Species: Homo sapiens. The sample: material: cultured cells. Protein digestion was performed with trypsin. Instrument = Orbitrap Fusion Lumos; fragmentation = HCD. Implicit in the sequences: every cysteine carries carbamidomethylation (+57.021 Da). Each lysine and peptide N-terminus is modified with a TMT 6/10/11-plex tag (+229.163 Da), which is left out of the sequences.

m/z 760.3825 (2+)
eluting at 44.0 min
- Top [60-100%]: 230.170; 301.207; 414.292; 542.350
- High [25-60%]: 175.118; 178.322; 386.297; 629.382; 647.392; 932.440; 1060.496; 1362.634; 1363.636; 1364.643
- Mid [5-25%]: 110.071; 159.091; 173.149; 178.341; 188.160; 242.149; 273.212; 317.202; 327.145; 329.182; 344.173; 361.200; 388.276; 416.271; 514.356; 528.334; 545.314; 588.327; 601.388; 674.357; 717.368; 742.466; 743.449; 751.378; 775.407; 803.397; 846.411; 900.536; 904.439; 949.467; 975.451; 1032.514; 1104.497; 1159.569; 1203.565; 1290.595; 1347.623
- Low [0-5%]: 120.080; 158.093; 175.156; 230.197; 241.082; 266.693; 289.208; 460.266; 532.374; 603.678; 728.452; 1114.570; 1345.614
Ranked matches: {"SVEEEEQVWR": "very high"}
Formula: C63[13C]4H103N16[15N]O23 | Monoisotopic mass: 1518.7517 Da | Intensity explained: 37% | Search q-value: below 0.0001 | From protein: Ribosome-binding protein 1 (RRBP1, Q9P2E9) | Observed mass: 1518.750 Da | Residues whose order the peaks leave open: none
Interpreted peaks: 230.170 -> cleaved tag, 1060.496 -> b(7), 932.440 -> b(6), 175.118 -> y(1), 803.397 -> b(5), 674.357 -> b(4), 317.202 -> b(1), 1159.569 -> b(8), 588.327 -> y(4), 717.368 -> y(5), 344.173 -> y(2)-NH3, 159.091 -> W immonium, 545.314 -> b(3), 1104.497 -> y(8), 975.451 -> y(7), 751.378 -> precursor-H2O 2+, 1203.565 -> y(9), 846.411 -> y(6), 416.271 -> b(2), 361.200 -> y(2), 775.407 -> a(5), 388.276 -> a(2), 460.266 -> y(3), 158.093 -> y(1)-NH3, 289.208 -> a(1)